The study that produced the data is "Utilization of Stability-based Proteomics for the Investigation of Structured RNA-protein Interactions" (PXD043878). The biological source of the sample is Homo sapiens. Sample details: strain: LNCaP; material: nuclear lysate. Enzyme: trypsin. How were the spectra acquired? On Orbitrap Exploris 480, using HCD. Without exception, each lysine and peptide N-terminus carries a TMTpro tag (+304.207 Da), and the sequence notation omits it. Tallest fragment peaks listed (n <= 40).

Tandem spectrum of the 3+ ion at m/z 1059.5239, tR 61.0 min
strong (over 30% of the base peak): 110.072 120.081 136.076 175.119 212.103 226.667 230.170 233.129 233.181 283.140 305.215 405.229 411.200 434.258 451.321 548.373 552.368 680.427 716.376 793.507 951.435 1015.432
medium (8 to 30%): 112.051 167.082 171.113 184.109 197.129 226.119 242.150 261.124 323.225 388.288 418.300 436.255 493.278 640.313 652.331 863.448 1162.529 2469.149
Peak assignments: y1+ at 175.12; y3+ at 405.23; y6+ at 716.38; y7+ at 863.45; b1+ at 434.26; b3+ at 652.33; imm F at 120.08; whole tag at 305.22
Hits:
#1 EM(ox)APNM(ox)AEWDQKELFPVDVMR - 90%
Molecular formula: C127[13C]14H220N30[15N]4O42S3
Calculated mass: 3175.5638 Da
Mass error: -4.4 ppm
Bonds covered: 6 of 20
Protein's organism: Homo sapiens
Stretches of unproven order: M2-A3, P4-L14, P16-D18, V19-M20